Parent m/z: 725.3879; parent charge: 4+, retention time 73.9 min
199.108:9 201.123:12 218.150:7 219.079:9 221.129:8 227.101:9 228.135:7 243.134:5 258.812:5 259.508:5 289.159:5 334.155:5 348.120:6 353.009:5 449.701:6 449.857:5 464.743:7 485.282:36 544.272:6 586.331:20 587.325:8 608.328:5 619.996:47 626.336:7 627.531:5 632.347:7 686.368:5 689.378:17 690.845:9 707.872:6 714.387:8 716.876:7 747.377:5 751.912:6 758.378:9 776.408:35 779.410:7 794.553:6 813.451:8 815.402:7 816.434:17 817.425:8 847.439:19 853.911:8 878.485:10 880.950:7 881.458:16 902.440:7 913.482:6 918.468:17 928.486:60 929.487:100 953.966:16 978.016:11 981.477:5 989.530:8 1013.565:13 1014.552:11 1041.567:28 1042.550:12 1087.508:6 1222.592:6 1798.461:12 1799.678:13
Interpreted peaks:
218.150,y2
751.912,y12++
816.434,y13++
880.950,y14++
929.487,y15++
619.996,y15+++
1014.552,y17++
714.387,y18+++
758.378,b7
928.486,b9
464.743,b9++
1041.567,b10
201.123,y2-NH3
626.336,b6-H2O
199.108,int PE-CO
227.101,int PE
228.135,int NL
243.134,int LE
Interpretation: ASSRLENLGIPEEELLRQQQELFAK, highly likely
PTMs: none; Molecular formula: C126H208N36O42; Monoisotopic mass: 2897.5247 Da; Backbone bonds with an ion: 8 of 24; Protein: Protein Dr1 (DR1, Q01658); Organism: Homo sapiens; Neutral mass: 2897.522 Da; Order taken from the database: A1-N7, E14-F23, A24-K25

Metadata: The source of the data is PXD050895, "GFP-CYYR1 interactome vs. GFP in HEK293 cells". The origin of the sample is Homo sapiens. Recorded for this sample: strain: HEK293; material: cell lysate; extract: GFP-Trap affinity pull-down. Digestion of the proteins employed trypsin. Instrument: Q Exactive HF-X (fragmentation by HCD).